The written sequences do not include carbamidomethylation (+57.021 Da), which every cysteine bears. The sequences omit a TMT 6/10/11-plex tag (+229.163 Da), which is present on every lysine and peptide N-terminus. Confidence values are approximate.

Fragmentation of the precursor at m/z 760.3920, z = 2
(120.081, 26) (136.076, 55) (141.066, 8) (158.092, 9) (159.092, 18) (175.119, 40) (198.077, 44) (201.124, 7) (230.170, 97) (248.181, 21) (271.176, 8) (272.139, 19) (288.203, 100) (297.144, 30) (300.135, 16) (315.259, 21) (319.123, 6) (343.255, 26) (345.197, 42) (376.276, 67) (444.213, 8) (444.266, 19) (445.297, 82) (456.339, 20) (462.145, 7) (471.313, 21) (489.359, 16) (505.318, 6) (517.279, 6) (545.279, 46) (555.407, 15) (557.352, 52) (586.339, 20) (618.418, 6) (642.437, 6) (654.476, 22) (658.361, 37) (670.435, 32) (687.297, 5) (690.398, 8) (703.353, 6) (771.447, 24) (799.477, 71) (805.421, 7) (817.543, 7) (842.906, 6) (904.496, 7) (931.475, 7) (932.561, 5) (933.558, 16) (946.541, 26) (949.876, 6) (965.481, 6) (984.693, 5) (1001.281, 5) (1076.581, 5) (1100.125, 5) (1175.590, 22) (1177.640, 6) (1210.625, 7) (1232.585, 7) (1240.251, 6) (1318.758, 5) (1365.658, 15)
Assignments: 175.119 is y1; 288.203 is y2; 1175.590 is y9; 345.197 is b1; 545.279 is b3; 658.361 is b4; 771.447 is b5; 931.475 is b6; 1232.585 is b8; 158.092 is y1-NH3; 271.176 is y2-NH3; 517.279 is a3; 462.145 is int CWD; 159.092 is imm W; 230.170 is cleaved tag
Peptide call: DAELLCWDLR
ID confidence: 0.99
Modified residues: only the fixed ones
Chemical formula: C64[13C]4H107N16[15N]O20S
Monoisotopic mass: 1518.7704 Da
Matched intensity: 34%
Cleavages seen: 7 of 9
Protein: Telomerase Cajal body protein 1 (WRAP53, Q9BUR4)
Residues whose order the peaks leave open: A2-E3, W7-D8

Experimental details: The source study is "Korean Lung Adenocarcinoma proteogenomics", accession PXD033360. Species sampled: Homo sapiens. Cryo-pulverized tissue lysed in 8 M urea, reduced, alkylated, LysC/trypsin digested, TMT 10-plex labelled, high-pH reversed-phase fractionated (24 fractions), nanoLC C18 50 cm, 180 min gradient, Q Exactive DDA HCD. Experimental condition: material: lung tissue; clinical group: never-smoker lung adenocarcinoma without EGFR or ALK alteration; extract: tryptic peptides, high-pH reversed-phase fraction, global proteome; fraction: 10. Digestion: trypsin. Acquired on Q Exactive with HCD.